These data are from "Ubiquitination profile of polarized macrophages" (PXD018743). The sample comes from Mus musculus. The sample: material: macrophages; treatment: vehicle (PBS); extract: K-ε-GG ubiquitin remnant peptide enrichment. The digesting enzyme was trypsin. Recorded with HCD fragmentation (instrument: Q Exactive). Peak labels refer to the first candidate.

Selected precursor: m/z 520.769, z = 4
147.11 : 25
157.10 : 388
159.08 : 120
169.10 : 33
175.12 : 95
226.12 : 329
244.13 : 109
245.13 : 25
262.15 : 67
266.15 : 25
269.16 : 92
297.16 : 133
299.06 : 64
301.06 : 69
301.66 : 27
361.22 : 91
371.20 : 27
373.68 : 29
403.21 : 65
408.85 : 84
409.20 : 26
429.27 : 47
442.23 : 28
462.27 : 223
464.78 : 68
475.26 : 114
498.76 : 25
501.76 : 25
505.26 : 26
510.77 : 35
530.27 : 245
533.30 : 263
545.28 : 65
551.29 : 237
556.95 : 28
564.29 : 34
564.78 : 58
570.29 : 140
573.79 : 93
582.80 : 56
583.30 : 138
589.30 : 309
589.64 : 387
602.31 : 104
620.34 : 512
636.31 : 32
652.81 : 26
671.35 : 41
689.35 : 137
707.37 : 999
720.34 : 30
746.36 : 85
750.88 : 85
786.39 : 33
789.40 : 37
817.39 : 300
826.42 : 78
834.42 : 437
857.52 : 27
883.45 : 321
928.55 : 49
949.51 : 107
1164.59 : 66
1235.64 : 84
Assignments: 175.12 is y(1) +R, 262.15 is y(2) +S, 361.22 is y(3) +V, 462.27 is y(4) +T, 533.30 is y(5) +A, 620.34 is y(6) +S, 707.37 is y(7) +S, 949.51 is y(8) +K(gg), 475.26 is y(8)^2, 510.77 is y(9)^2 +A, 1164.59 is y(11) +SG, 582.80 is y(11)^2, 1235.64 is y(12) +A, 750.88 is y(14)^2 +HQ, 786.39 is y(15)^2 +A, 556.95 is y(16)^3 +P, 883.45 is y(17)^2 +P, 589.30 is y(17)^3, 157.10 is b(2) +GV, 244.13 is b(3) +S, 245.13 is y(2)-17, 689.35 is y(7)-18, 501.76 is y(9)-18^2, 826.42 is y(16)-17^2, 226.12 is b(3)-18, 297.16 is b(4)-18, 159.08 is internal SA, 169.10 is internal AP, 266.15 is internal APP, 371.20 is internal GAK(gg), 403.21 is internal PPAH, 602.31 is internal PPAHQA, 589.64 is y(17)^3 iso1
Candidate: GVSAPPAHQASGAK(gg)SSATVSR
Match probability: 99%
Elemental formula: C85H142N30O31 | Explained intensity: 67% | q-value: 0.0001 | Source protein: Sorting nexin (Snx18, Q8C788) | Location: 198-218 | Neutral mass: 2079.047 Da | Residues whose order the peaks leave open: G1-V2, H8-Q9, S11-G12